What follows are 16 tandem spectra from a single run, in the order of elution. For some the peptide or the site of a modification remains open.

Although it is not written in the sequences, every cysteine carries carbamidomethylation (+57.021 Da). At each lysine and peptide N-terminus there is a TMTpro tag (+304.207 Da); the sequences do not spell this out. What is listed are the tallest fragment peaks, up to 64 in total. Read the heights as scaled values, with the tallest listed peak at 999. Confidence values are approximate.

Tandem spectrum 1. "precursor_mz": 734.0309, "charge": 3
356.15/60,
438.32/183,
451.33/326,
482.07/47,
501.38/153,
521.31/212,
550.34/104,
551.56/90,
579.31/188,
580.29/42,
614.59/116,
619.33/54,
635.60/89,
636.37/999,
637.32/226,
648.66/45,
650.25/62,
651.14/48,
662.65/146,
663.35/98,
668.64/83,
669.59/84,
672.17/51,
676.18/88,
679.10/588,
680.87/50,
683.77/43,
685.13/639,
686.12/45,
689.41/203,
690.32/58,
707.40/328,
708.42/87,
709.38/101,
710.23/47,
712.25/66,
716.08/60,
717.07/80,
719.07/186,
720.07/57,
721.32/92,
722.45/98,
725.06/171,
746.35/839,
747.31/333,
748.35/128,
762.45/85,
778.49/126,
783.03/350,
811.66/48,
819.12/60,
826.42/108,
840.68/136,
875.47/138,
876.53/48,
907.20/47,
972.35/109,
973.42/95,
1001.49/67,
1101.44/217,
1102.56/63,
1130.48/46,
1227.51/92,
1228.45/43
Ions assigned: {"451.33": "y1 +K", "579.31": "y2 +Q", "636.37": "y3 +G", "707.40": "y4 +A", "778.49": "y5 +A", "875.47": "y6 +P", "438.32": "y6++", "550.34": "y8++ +GS[Phospho]", "840.68": "y13++", "521.31": "b2 +SE", "746.35": "b4 +PQ", "972.35": "b6 +PE", "1101.44": "b7 +E", "663.35": "b9++ +GS[Phospho]", "783.03": "b12++ +PAA", "619.33": "y3-NH3", "689.41": "y4-H2O", "1001.49": "y8-H3PO4", "501.38": "y8-H3PO4++", "1227.51": "b9-H3PO4", "762.45": "b13-H3PO4++", "614.59": "b9-H3PO4++ or y9++", "679.10": "y10++ or y11-H3PO4++", "826.42": "b5-NH3 or b14-H3PO4++", "580.29": "y2 13C", "637.32": "y3 13C", "708.42": "y4 13C", "876.53": "y6 13C", "1102.56": "b7 13C"}
Suggested sequence: SEPQPEEGS[Phospho]PAAGQK - confident, 99%
PTMs: phosphorylation on S9
Monoisotopic mass: 2199.0706 Da
Neutral mass: 2199.071 Da
Order not shown by the fragments: S1-E2, P3-Q4, P5-E6, G8-S9

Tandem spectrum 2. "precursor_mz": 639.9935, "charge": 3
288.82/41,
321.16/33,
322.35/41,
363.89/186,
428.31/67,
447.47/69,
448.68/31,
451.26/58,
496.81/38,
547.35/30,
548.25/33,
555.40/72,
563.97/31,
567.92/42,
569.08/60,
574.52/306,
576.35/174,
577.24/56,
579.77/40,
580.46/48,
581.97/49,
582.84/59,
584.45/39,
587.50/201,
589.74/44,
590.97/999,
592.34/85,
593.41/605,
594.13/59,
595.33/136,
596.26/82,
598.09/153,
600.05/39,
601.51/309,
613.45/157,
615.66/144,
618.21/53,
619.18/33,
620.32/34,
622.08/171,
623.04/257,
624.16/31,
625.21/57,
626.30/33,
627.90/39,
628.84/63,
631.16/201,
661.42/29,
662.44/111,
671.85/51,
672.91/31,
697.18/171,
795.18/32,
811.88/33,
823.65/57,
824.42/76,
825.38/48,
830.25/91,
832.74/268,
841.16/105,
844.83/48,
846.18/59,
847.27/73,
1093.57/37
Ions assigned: {"428.31": "y4", "595.33": "y5 +S[Phospho]", "671.85": "y11++", "576.35": "b2 +RD", "598.09": "b7++", "662.44": "b8++ +E", "623.04": "y11-H3PO4++", "697.18": "b9-H3PO4++", "795.18": "b11-H3PO4++", "823.65": "b12-H3PO4++", "587.50": "y10-H3PO4++ or y9++"}
Suggested sequence: RDAPFFRES[Phospho]PVGR - confident, 99%
PTMs: phosphorylation on S9
Monoisotopic mass: 1916.9583 Da
Neutral mass: 1916.959 Da
Order not shown by the fragments: R1-D2, A3-R7, P10-R13

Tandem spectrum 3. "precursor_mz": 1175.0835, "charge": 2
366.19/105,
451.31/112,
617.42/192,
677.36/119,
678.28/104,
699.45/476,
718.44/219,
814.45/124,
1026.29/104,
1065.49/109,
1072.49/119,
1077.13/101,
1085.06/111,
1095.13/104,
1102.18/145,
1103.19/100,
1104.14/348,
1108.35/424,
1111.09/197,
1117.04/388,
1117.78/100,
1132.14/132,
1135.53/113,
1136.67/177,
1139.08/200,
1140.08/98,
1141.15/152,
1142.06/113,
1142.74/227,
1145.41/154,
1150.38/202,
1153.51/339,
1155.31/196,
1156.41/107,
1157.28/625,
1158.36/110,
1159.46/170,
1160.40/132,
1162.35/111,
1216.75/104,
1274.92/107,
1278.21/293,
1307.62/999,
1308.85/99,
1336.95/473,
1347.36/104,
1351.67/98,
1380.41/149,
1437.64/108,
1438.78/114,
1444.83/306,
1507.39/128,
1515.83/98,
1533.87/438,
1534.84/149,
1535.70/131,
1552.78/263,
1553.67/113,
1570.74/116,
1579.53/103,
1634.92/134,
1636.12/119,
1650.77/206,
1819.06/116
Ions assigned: {"451.31": "y1 +K", "699.45": "y3 +TF", "814.45": "y4 +D", "1216.75": "y8", "1533.87": "y11 +PGY", "1650.77": "b12", "1515.83": "y11-H2O", "617.42": "b3-H2O", "718.44": "b4-H3PO4", "1136.67": "b8-H3PO4", "1437.64": "b11-H3PO4", "1552.78": "b12-H3PO4", "1438.78": "b11-H3PO4 13C", "1534.84": "y11 13C", "1553.67": "b12-H3PO4 13C"}
Suggested sequence: RSST[Phospho]PGYTATEDTFK - possible, 50%; or RSS[Phospho]TPGYTATEDTFK - unlikely, 25%; or RS[Phospho]STPGYTATEDTFK - unlikely, 15%; or RSSTPGYTAT[Phospho]EDTFK - unlikely, 10%
Neutral mass: 2348.152 Da

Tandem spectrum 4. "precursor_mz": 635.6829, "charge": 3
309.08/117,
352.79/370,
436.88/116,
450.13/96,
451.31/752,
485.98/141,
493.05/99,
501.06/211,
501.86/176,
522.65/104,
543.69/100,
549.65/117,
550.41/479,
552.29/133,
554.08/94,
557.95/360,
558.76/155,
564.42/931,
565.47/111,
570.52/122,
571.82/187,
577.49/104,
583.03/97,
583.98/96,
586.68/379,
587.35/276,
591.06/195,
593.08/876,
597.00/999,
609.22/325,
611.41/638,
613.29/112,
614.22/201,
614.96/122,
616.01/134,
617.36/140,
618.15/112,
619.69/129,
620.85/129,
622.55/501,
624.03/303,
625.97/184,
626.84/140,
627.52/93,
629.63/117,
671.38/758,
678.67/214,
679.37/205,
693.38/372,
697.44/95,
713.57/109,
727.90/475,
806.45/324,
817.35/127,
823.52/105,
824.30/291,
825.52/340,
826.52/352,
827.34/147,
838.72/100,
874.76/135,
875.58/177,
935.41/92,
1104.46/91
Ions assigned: {"451.31": "y1 +K", "564.42": "y2 +L", "693.38": "y3 +E", "806.45": "y4 +L", "935.41": "y5 +E", "552.29": "y7++ +PA", "450.13": "b5++", "485.98": "b6++ +A", "550.41": "b7++ +E", "671.38": "b9++ +LE", "727.90": "b10++ +L", "617.36": "b3-H2O", "352.79": "b4-H3PO4++", "436.88": "b6-H3PO4++", "557.95": "b8-H3PO4++", "622.55": "b9-H3PO4++", "679.37": "y9++ or b10-H3PO4++", "565.47": "y2 13C"}
Suggested sequence: RSSS[Phospho]PAELELK - likely, 65%; or RSS[Phospho]SPAELELK - unlikely, 20%; or RS[Phospho]SSPAELELK - unlikely, 15%
Neutral mass: 1904.027 Da

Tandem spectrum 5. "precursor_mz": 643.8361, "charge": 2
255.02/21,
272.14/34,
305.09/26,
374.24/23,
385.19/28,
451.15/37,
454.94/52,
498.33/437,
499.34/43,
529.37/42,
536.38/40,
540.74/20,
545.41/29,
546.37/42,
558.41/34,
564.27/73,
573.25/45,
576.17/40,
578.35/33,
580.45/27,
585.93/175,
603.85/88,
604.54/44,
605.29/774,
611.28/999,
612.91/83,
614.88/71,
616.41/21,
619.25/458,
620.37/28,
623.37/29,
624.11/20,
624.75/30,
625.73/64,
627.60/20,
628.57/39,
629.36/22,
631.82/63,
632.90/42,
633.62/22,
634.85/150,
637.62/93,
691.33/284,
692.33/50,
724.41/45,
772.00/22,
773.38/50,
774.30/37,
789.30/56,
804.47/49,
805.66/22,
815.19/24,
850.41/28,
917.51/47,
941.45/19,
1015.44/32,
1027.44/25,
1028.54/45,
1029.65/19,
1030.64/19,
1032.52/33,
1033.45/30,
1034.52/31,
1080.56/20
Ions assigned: {"272.14": "y2 +PR", "385.19": "y3 +L", "498.33": "y4 +L", "573.25": "b2 +S[Phospho]T", "789.30": "b4 +TD", "1015.44": "b6 +LL", "576.17": "b3-H3PO4", "691.33": "b4-H3PO4", "804.47": "b5-H3PO4", "917.51": "b6-H3PO4", "634.85": "p-H2O++", "499.34": "y4 13C", "692.33": "b4-H3PO4 13C", "805.66": "b5-H3PO4 13C"}
Suggested sequence: S[Phospho]TTDLLPR - probable, 95%
PTMs: phosphorylation on S1
Monoisotopic mass: 1285.6604 Da
Neutral mass: 1285.658 Da
Order not shown by the fragments: S1-T2, T3-D4, P7-R8

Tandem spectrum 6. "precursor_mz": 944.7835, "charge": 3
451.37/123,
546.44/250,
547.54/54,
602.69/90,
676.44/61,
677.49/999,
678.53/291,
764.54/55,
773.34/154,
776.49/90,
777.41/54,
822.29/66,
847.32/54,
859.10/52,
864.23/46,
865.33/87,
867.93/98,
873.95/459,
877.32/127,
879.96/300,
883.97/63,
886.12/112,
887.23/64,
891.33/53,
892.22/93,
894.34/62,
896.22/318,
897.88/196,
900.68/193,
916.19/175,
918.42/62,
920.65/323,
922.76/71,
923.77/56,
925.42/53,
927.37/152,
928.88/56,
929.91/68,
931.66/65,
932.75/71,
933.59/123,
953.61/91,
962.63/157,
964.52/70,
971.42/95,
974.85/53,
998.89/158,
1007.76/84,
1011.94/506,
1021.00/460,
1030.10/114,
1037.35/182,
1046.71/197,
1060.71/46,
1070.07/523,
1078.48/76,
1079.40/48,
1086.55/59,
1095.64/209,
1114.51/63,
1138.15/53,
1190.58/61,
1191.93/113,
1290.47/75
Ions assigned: {"451.37": "y1 +K", "677.49": "y3 +PE", "776.49": "y4 +V", "964.52": "y6 +ST", "1190.58": "y8 +PE", "1046.71": "y16++", "602.69": "b8++", "1191.93": "b19++", "920.65": "y14-H2O++", "546.44": "b3-H3PO4", "773.34": "b12-H3PO4++", "886.12": "b14-H3PO4++", "877.32": "y5 or b6-H3PO4", "678.53": "y3 13C", "777.41": "y4 13C"}
Suggested sequence: ATS[Phospho]PPHLDGTS[Phospho]NPESTVPEK - possible, 50%; or ATS[Phospho]PPHLDGT[Phospho]SNPESTVPEK - unlikely, 20%; or ATSPPHLDGT[Phospho]S[Phospho]NPESTVPEK - unlikely, 10%; or AT[Phospho]SPPHLDGTS[Phospho]NPESTVPEK - unlikely, 5%
Neutral mass: 2831.329 Da

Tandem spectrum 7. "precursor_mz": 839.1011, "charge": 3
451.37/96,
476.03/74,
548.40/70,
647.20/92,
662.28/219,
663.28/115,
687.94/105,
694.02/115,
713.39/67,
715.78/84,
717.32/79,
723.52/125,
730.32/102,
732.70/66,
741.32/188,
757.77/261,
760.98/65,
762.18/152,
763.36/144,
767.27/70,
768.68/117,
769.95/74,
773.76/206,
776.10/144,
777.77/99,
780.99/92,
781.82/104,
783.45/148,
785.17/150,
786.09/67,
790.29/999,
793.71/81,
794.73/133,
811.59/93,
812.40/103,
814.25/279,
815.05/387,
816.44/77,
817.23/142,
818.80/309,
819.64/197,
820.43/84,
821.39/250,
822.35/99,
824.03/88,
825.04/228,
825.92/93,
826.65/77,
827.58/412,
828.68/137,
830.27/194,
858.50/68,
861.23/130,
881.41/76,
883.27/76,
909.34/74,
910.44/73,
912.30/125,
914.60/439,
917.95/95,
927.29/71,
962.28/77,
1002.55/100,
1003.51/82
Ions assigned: {"451.37": "y1 +K", "694.02": "y10++", "717.32": "b4", "826.65": "b13++", "548.40": "y2-NH3", "713.39": "b12-H3PO4++", "662.28": "y3 or b10++", "777.77": "y11++ or b13-H3PO4++"}
Suggested sequence: LPSDSSAS[Phospho]PPLSQTTPNK - likely, 65%; or LPSDS[Phospho]SASPPLSQTTPNK - unlikely, 10%; or LPSDSS[Phospho]ASPPLSQTTPNK - unlikely, 5%; or LPSDSSASPPLS[Phospho]QTTPNK - unlikely, 5%
Neutral mass: 2514.281 Da

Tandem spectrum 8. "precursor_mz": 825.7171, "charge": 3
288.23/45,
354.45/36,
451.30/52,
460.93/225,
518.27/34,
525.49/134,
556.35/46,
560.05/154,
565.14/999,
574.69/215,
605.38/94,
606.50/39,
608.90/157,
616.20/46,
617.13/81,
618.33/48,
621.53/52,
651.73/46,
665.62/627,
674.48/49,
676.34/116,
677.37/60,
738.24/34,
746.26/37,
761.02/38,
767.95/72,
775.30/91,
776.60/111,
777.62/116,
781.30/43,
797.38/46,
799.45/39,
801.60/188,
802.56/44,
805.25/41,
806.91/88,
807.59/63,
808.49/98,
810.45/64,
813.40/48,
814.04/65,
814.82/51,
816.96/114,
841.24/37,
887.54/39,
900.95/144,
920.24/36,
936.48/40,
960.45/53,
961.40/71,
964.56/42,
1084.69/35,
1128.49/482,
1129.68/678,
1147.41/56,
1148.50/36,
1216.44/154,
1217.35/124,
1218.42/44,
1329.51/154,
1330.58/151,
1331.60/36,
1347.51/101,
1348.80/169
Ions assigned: {"288.23": "y2 +LR", "676.34": "y6", "775.30": "y7 +V", "960.45": "y9 +GQ", "1128.49": "y11 +PA", "565.14": "y11++", "738.24": "b4", "1147.41": "b7 +S[Phospho]LE", "1347.51": "b9 +SI", "961.40": "y18-H2O++", "1216.44": "b8-H2O", "1329.51": "b9-H2O", "605.38": "y5 or b3-H2O", "677.37": "y6 13C", "1148.50": "b7 13C", "1217.35": "b8-H2O 13C", "1330.58": "b9-H2O 13C"}
Suggested sequence: ACSDS[Phospho]LESIPAGQVASDDLR - likely, 70%; or ACS[Phospho]DSLESIPAGQVASDDLR - unlikely, 25%
Neutral mass: 2474.129 Da

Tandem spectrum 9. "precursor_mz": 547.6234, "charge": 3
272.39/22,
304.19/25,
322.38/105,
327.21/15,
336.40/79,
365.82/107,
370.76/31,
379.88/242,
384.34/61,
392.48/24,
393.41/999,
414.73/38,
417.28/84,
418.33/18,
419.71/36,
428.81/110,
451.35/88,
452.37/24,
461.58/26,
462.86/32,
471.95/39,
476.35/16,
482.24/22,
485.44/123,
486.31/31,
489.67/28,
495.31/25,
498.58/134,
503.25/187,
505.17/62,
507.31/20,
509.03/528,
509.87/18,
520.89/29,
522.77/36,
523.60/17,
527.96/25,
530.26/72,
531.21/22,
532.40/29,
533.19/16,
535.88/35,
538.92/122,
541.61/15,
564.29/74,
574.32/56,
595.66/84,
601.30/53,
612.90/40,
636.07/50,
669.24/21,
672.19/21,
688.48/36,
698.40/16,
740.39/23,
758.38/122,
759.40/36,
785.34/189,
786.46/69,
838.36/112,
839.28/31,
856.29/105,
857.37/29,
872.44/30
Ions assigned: {"304.19": "y2 +ER", "417.28": "y3 +L", "530.26": "y4 +I", "601.30": "y5 +A", "785.34": "y7 +PS", "393.41": "y7++", "872.44": "y8 +S", "485.44": "y9++ +P", "505.17": "b2 +SI", "672.19": "b3 +S[Phospho]", "856.29": "b5 +PS", "669.24": "b10++", "574.32": "b3-H3PO4", "758.38": "b5-H3PO4", "838.36": "b5-H2O", "418.33": "y3 13C", "531.21": "y4 13C", "759.40": "b5-H3PO4 13C", "786.46": "y7 13C", "839.28": "b5-H2O 13C", "857.37": "b5 13C"}
Suggested sequence: SIS[Phospho]PSPSAILER - probable, 95%
PTMs: phosphorylation on S3
Monoisotopic mass: 1639.8507 Da
Neutral mass: 1639.848 Da
Order not shown by the fragments: S1-I2, P6-S7, E11-R12

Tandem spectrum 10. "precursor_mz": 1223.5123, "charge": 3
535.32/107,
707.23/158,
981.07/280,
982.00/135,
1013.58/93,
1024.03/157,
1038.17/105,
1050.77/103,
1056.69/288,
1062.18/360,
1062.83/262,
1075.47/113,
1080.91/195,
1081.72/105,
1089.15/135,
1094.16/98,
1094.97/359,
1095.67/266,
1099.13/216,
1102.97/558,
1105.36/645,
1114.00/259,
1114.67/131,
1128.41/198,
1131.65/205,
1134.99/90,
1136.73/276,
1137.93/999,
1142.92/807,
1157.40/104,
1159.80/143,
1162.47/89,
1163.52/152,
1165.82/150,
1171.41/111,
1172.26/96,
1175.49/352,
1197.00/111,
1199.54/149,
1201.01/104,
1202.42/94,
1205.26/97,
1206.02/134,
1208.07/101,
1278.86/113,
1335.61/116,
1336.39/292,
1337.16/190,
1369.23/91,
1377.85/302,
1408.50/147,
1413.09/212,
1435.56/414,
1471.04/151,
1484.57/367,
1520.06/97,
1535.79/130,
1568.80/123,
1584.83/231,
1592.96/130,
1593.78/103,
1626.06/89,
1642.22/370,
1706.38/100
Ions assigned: {"535.32": "b2 +DD", "707.23": "b4 +GD", "981.07": "b15++", "1335.61": "b21++", "1205.26": "b19-H2O++", "1062.18": "b26-H3PO4+++"}
Suggested sequence: DDGDEEGLLTHSEEELEHSQDT[Phospho]DAEDGALQ - unlikely, 35%; or DDGDEEGLLTHSEEELEHS[Phospho]QDTDAEDGALQ - unlikely, 25%
Neutral mass: 3667.515 Da

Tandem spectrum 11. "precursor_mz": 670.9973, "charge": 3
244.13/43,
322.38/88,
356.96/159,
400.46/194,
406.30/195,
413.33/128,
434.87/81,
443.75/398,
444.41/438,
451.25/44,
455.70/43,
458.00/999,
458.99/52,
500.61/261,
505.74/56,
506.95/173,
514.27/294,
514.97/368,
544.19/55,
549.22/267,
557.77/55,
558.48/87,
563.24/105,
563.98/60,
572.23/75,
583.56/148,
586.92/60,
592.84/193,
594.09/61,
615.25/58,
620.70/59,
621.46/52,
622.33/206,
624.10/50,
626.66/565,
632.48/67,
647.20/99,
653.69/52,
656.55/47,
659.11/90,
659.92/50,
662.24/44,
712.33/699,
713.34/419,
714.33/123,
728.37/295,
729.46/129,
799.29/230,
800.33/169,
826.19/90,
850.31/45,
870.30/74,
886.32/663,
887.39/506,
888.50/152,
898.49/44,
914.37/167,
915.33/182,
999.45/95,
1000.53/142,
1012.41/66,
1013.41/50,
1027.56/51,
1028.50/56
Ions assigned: {"413.33": "y3 +THR", "544.19": "y4 +M", "615.25": "y5 +A", "712.33": "y6 +P", "356.96": "y6++", "799.29": "y7 +S", "400.46": "y7++", "886.32": "y8 +S", "443.75": "y8++", "999.45": "y9 +L", "500.61": "y9++", "406.30": "b1 +T", "826.19": "b5", "1012.41": "b6 +W", "563.24": "b7++ +L", "850.31": "b13++", "434.87": "y8-H2O++", "572.23": "b3-H3PO4", "728.37": "b5-H3PO4", "914.37": "b6-H3PO4", "1027.56": "b7-H3PO4", "514.27": "b7-H3PO4++", "557.77": "b8-H3PO4++", "870.30": "b14-H3PO4++", "713.34": "y6 13C", "729.46": "b5-H3PO4 13C", "1013.41": "b6 13C"}
Suggested sequence: TPS[Phospho]VGWLSSPAMTHR - probable, 85%; or T[Phospho]PSVGWLSSPAMTHR - unlikely, 15%
PTMs: phosphorylation on S3
Monoisotopic mass: 2009.9719 Da
Neutral mass: 2009.970 Da
Order not shown by the fragments: P2-G5, H14-R15

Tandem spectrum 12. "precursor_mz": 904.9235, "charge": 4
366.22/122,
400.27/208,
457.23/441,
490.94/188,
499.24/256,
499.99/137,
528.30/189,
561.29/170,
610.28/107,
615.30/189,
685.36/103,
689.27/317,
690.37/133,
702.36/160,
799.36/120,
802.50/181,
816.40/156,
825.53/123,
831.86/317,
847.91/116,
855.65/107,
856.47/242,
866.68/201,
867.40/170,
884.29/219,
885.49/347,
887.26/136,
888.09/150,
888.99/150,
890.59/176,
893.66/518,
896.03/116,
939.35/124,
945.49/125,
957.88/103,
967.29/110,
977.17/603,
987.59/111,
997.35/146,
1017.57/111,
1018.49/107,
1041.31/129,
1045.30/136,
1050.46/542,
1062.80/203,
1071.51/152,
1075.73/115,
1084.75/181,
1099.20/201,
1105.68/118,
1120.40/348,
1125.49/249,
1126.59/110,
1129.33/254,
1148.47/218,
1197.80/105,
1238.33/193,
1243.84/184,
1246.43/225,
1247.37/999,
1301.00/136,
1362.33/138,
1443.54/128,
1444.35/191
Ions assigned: {"561.29": "y4", "689.27": "y5 +Q", "802.50": "y6 +L", "1017.57": "y8 +SQ", "856.47": "y14++", "1246.43": "y21++", "831.86": "y21+++", "610.28": "b3 +SSM", "884.29": "b5 +CN", "997.35": "b6 +L", "1125.49": "b7 +Q", "1129.33": "b17++", "867.40": "b5-NH3", "1120.40": "b17-H2O++ or b17-NH3++", "1197.80": "y21-H3PO4++ or y20++", "690.37": "y5 13C", "1126.59": "b7 13C"}
Suggested sequence: SSMCNLQPLGQDRNS[Phospho]LADLDSQLQEQER - probable, 85%; or SSMCNLQPLGQDRNSLADLDS[Phospho]QLQEQER - unlikely, 10%
PTMs: phosphorylation on S15
Monoisotopic mass: 3615.6619 Da
Neutral mass: 3615.665 Da
Order not shown by the fragments: S1-M3, C4-N5, P8-N14, S15-A17, D18-D20, S21-Q22, E25-R28

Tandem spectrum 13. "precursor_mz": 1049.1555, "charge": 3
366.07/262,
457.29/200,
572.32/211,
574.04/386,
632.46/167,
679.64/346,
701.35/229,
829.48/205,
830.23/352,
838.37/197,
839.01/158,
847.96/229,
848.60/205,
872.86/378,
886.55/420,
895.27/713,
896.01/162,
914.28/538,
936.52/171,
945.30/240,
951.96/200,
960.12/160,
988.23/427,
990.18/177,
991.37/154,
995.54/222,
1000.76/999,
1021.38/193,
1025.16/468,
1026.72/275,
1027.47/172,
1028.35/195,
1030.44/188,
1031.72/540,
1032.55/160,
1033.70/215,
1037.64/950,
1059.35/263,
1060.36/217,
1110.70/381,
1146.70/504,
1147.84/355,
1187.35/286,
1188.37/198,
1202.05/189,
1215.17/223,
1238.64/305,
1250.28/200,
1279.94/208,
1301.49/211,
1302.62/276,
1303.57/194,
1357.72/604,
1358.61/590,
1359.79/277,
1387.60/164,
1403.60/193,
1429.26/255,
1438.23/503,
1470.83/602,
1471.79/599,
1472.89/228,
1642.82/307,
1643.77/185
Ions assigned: {"457.29": "y4", "572.32": "y5 +D", "701.35": "y6 +E", "830.23": "y7 +E", "945.30": "y8 +D", "1059.35": "y9 +N", "1187.35": "y11 +GA", "1301.49": "y12 +N", "895.27": "y17++", "1000.76": "y19++ +VI", "632.46": "b3 +LTL", "1357.72": "b10", "1470.83": "b11 +L", "1642.82": "b13 +GD", "872.86": "b14++ +T", "829.48": "y16-H2O++", "1146.70": "b9-H3PO4", "914.28": "b15-H2O++", "1238.64": "b22-H3PO4++", "1030.44": "a7", "838.37": "y16++ or b5-H2O", "1060.36": "y9 13C", "1147.84": "b9-H3PO4 13C", "1188.37": "y11 13C", "1358.61": "b10 13C", "1471.79": "b11 13C", "1643.77": "b13 13C"}
Suggested sequence: LTLS[Phospho]GSDSVILGDTTNGANDEEDGQPR - unlikely, 35%; or LTLSGS[Phospho]DSVILGDTTNGANDEEDGQPR - unlikely, 35%; or LTLSGSDS[Phospho]VILGDTTNGANDEEDGQPR - unlikely, 20%; or LT[Phospho]LSGSDSVILGDTTNGANDEEDGQPR - unlikely, 5%
Neutral mass: 3144.445 Da

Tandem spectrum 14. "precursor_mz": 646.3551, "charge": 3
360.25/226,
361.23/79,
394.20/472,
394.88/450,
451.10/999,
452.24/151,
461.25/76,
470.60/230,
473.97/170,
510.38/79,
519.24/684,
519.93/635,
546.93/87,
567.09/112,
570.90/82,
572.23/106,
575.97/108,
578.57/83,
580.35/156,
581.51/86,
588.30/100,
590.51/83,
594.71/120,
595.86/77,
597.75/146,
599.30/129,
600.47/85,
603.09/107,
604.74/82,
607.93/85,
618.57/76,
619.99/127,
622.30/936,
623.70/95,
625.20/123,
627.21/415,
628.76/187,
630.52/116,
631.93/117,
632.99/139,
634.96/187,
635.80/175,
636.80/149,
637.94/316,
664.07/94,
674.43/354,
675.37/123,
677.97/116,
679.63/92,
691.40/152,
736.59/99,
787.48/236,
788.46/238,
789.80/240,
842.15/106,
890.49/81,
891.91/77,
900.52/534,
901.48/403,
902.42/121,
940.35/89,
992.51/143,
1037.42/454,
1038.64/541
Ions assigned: {"360.25": "y3 +GQR", "572.23": "y5 +LV", "940.35": "y9", "1037.42": "y10 +P", "519.24": "y10++", "575.97": "y11++ +L", "788.46": "y15++", "461.25": "b2 +GV", "674.43": "b4 +VN", "787.48": "b5 +I", "900.52": "b6 +L", "510.38": "y10-H2O++", "361.23": "y3 13C", "675.37": "b4 13C"}
Suggested sequence: GVVNILPGSGS[Phospho]LVGQR - likely, 70%; or GVVNILPGS[Phospho]GSLVGQR - unlikely, 25%
Neutral mass: 1936.043 Da

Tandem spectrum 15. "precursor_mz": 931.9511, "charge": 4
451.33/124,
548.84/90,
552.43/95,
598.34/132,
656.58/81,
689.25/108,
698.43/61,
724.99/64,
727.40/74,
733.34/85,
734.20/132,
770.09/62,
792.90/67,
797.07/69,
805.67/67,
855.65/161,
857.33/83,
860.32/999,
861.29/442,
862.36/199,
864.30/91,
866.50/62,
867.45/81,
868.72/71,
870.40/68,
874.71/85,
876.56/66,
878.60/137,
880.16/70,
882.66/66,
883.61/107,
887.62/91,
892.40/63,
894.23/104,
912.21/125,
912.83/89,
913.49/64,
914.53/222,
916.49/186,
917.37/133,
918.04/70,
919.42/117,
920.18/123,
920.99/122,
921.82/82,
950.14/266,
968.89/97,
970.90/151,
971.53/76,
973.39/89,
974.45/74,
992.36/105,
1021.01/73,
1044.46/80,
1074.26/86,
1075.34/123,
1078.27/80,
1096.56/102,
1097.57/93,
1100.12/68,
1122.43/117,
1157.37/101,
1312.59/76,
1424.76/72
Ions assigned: {"860.32": "y7", "973.39": "y8 +I", "1074.26": "y9 +T", "1078.27": "y19++", "1157.37": "y21++ +AS", "883.61": "b5", "1096.56": "b7 +NV", "866.50": "b5-NH3", "919.42": "b15-H2O++", "861.29": "y7 13C"}
Suggested sequence: INSS[Phospho]PNVNTTASGVEDLNIIQVTIPDDDNER - unlikely, 35%; or INS[Phospho]SPNVNTTASGVEDLNIIQVTIPDDDNER - unlikely, 10%; or INSSPNVNTTASGVEDLNIIQVT[Phospho]IPDDDNER - unlikely, 5%
Neutral mass: 3723.775 Da

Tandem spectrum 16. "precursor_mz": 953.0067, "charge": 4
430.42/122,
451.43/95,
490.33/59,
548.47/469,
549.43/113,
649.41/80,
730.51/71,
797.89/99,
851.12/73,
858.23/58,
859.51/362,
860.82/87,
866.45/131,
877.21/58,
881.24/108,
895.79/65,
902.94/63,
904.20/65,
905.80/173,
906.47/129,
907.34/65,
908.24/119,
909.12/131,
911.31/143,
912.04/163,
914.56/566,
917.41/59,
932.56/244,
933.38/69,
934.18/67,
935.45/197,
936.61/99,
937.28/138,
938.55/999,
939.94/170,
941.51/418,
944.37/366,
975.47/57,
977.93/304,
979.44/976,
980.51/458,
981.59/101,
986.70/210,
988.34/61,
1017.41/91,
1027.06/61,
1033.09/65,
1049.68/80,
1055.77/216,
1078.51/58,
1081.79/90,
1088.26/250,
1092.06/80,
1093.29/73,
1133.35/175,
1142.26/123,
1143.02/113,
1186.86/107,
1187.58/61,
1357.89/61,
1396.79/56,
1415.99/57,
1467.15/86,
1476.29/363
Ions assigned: {"451.43": "y1 +K", "548.47": "y2 +P", "649.41": "y3 +T", "859.51": "y5 +PL", "430.42": "y5++", "1017.41": "y7 +GT", "851.12": "y14++", "1033.09": "y17++ +NLH", "1186.86": "y20++ +PPL", "912.04": "y23+++ +PPS[Phospho]", "944.37": "y24+++ +P", "866.45": "b5", "979.44": "b6 +I", "986.70": "b15++", "1396.79": "b23++", "1467.15": "b25-NH3++ or b25-H2O++", "549.43": "y2 13C", "980.51": "b6 13C"}
Suggested sequence: GLDFEIPPPS[Phospho]PPLNLHELSGPAEGTPLTPK - probable, 85%
PTMs: phosphorylation on S10
Monoisotopic mass: 3807.9985 Da
Neutral mass: 3807.998 Da
Order not shown by the fragments: G1-E5, P8-S10, P11-L13, N14-L15, E17-E23, G24-T25, P26-L27

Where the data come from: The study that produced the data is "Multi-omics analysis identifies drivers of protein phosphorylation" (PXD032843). Taxonomy: Mus musculus. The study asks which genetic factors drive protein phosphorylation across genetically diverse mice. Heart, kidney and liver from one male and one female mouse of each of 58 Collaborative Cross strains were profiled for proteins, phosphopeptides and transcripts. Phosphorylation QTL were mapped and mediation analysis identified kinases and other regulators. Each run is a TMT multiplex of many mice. Sample conditions: strain: Collaborative Cross strains (mixed in multiplex); material: kidney; treatment: fasted 6 hours; extract: Fe-NTA phosphopeptide enrichment; multiplexed samples: male and female mice of 58 Collaborative Cross strains plus pooled reference. Proteolytic enzyme: trypsin. Fragmented by CID. Low-resolution MS/MS; allow 0.5 m/z on fragment masses.